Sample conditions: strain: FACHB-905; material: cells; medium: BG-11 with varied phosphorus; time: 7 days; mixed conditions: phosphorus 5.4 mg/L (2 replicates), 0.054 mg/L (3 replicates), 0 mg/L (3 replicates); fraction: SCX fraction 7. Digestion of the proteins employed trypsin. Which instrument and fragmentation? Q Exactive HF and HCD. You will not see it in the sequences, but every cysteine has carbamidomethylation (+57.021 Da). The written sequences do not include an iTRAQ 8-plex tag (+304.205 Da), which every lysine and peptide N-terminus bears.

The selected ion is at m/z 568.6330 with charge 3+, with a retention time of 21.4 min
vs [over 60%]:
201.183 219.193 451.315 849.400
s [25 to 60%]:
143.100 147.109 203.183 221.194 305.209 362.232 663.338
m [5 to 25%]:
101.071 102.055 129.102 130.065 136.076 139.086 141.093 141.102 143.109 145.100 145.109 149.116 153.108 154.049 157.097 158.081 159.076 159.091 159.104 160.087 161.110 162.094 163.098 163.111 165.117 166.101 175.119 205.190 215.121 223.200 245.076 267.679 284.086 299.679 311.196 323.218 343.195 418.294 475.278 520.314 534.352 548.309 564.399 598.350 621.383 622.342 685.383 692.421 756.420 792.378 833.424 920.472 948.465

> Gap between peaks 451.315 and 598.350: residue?
Between the peaks lies a gap of 147.035, matching methionine (M) with oxidation, for which the residue mass is 147.035.

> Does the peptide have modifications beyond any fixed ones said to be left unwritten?
Affirmative: oxidation on M9.

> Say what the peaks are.
y1 (451.315), y2 (598.350), y2²⁺ (299.679), y3 (685.383), y3²⁺ (343.195), y4 (756.420), b1 (362.232), b2 (548.309), b3 (663.338), b4 (792.378), b5 (849.400), b6 (948.465), y2-CH4SO (534.352), y2-CH4SO²⁺ (267.679), y3-CH4SO (621.383), y3-CH4SO²⁺ (311.196), y4-CH4SO (692.421), a2 (520.314), a6 (920.472), imm. E (102.055), imm. W (159.091), intact tag (305.209)

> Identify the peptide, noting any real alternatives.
{"GWDEGVASM[Oxidation]K": "very high, 99%"}